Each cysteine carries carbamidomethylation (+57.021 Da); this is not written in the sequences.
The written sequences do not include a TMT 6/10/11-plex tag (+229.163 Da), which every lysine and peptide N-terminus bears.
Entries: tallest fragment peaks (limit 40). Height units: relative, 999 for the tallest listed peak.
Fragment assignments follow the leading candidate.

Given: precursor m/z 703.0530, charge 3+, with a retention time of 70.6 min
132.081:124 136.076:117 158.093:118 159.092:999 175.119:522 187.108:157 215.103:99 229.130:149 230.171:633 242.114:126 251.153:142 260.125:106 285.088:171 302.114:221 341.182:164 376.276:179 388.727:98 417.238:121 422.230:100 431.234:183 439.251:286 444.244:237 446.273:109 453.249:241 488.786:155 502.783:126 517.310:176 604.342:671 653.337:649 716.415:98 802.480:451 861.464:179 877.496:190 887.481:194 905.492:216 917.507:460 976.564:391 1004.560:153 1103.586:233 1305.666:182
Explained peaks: 158.093 (y1-NH3); 159.092 (W immonium); 175.119 (y1); 187.108 (int. VS); 215.103 (int. DV); 229.130 (y2-NH3); 230.171 (whole tag); 242.114 (int. SAT-H2O); 251.153 (b2 2+); 260.125 (int. SAT); 302.114 (int. WD); 444.244 (b6-H2O 2+); 446.273 (y4); 453.249 (b6 2+); 502.783 (b7 2+); 517.310 (y5); 604.342 (y6); 653.337 (b9 2+); 802.480 (y8); 877.496 (a6); 887.481 (b6-H2O); 905.492 (b6); 917.507 (y9); 976.564 (a7); 1004.560 (b7); 1103.586 (y10); 1305.666 (b9)
Top hit: RDTTTTVWDVVSATVAR
Match confidence: firm
Other candidates: -
Modified residues: only the fixed ones
Molecular formula: C88[13C]4H152N25[15N]O30
Monoisotopic mass: 2106.1272 Da
Precursor error: +4.7 ppm
Explained intensity: 80%
Backbone bonds with an ion: 9 of 16
From protein: Titin (Ttn, A2ASS6)
Protein positions: 25152-25168
Observed mass: 2106.137 Da

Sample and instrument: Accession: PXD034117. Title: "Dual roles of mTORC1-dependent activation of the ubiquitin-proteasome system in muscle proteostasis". The sample was prepared from Mus musculus. Experimental condition: material: skeletal muscle. Proteins were cut into peptides with trypsin. MS used: Q Exactive HF.